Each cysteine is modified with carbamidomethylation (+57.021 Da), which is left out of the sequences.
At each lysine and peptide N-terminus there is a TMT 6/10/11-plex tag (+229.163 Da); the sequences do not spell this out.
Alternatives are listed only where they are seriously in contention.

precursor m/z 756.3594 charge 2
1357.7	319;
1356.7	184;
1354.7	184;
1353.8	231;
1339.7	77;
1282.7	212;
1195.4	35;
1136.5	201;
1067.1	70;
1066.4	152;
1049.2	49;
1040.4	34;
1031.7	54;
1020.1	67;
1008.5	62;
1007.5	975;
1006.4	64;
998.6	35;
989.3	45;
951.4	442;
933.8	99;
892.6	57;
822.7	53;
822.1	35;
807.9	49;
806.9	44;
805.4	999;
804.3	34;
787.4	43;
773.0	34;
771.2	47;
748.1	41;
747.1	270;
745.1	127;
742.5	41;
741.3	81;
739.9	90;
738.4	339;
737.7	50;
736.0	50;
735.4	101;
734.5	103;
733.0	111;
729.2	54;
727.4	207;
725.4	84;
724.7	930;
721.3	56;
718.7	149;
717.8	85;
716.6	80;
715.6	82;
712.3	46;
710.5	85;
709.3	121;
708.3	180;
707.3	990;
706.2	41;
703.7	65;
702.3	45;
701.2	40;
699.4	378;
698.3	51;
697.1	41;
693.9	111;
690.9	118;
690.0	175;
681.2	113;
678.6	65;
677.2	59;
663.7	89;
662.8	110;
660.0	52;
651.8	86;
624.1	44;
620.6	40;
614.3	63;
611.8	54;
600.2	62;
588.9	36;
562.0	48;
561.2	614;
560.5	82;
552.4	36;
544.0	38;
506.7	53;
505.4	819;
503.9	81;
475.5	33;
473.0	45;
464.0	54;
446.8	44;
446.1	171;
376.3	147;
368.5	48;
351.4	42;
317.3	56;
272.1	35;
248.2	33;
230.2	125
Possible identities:
- SEDEDSDEK [near certain]
Modified residues: only the fixed ones; Elemental formula: C55[13C]8H100N12[15N]2O28; Calculated monoisotopic mass: 1510.7041 Da; Share of listed intensity explained: 42%; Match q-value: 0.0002; Protein match: DNA repair protein RAD50 (PAPYR_561, A0ABQ8UTX3); Position in protein: 127-135; Species: Paratrimastix pyriformis; Observed mass: 1510.704 Da
Assignments: b1 317.3; y1 376.3; b2 446.1; y2 505.4; b3 561.2; b3 M+1 562.0; y4 707.3; y4 M+1 708.3; b5-H2O 787.4; b5 805.4; y6 951.4; b7-H2O 989.3; b7 1007.5; b7 M+1 1008.5; y7 1066.4; b8 1136.5; y8 1195.4

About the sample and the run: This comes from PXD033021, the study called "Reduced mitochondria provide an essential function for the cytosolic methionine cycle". Sample origin: Paratrimastix pyriformis. Conditions of this sample: material: cells; tmt channels: differential centrifugation subcellular fractions (LOPIT). Proteolytic enzyme: trypsin. Acquisition details: instrument Orbitrap Fusion, fragmentation CID. Low-resolution MS/MS; allow 0.5 m/z on fragment masses.